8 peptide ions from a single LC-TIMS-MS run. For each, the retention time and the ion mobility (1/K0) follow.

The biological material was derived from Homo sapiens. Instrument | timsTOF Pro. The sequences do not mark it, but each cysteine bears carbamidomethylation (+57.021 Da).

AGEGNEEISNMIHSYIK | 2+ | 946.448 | 66.7 min | 1.219
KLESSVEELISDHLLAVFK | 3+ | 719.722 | 96.0 min | 0.975
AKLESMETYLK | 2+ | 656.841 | 44.2 min | 0.969
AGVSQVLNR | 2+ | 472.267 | 30.7 min | 0.799
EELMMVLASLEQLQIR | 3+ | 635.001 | 107.3 min | 0.931
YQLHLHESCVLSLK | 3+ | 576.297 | 49.9 min | 0.852
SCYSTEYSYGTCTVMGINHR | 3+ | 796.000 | 50.7 min | 1.027
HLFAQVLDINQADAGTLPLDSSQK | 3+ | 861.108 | 79.1 min | 0.995